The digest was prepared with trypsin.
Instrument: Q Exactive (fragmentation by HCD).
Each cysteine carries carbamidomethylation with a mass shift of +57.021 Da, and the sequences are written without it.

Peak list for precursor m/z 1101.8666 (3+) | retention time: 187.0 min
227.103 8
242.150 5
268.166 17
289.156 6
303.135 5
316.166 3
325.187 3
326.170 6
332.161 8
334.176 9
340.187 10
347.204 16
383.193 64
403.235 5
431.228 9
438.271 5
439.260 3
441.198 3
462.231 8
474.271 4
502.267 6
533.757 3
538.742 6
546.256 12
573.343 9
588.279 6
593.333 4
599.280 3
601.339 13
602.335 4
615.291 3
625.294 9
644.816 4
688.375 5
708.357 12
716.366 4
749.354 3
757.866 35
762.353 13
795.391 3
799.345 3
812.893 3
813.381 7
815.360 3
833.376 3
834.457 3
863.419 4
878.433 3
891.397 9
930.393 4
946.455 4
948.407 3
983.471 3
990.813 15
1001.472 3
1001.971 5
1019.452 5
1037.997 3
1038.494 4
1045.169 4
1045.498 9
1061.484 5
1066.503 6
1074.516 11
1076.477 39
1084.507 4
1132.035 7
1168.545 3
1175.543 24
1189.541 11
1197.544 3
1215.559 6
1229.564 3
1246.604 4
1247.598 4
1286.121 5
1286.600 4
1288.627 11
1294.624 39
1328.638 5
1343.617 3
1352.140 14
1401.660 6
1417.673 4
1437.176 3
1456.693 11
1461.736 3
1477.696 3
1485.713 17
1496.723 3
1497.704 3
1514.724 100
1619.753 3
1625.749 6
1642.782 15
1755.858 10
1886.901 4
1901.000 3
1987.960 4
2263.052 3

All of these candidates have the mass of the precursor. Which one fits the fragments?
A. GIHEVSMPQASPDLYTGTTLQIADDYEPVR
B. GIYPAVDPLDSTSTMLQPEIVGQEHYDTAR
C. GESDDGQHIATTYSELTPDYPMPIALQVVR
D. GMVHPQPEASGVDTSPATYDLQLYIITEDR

Option B. A count of matched b and y ions gives 2 for A, 34 for B, 0 for C and 1 for D.

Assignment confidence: 99%
Annotated peaks:
227.10  internal PE
242.15  internal LQ
268.17  internal PAV
316.17  b3-18
326.17  internal DPL
332.16  internal YPA
334.18  b3
340.19  internal PEI
347.20  y3
383.19  internal PAVD
403.24  a4
431.23  b4
441.20  internal DPLD
462.23  y4
474.27  a5
502.27  b5
538.74  y9^2
573.34  a6
588.28  y10^2
593.33  internal PAVDPL
601.34  b6
625.29  y5
644.82  y11^2
716.37  b7
749.35  y13-17^2
757.87  y13^2
762.35  y6
812.89  y14-18^2
813.38  y14-17^2
878.43  y15^2
891.40  y7
990.81  y27^3
1019.45  y8
1038.00  y18^2
1038.49  y18^2+i
1045.17  y28^3
1045.50  y28^3+i
1076.48  y9
1132.04  y20^2
1175.54  y10
1189.54  y21^2
1286.12  y23-17^2
1288.63  y11
1294.62  y23^2
1343.62  y24-17^2
1352.14  y24^2
1401.66  y25^2
1417.67  b14
1437.18  y26^2
1485.71  y27^2
1496.72  y13-18
1497.70  y13-17
1514.72  y13
1625.75  y14-17
1642.78  y14
1755.86  y15
1886.90  b18
1987.96  y17
2263.05  y20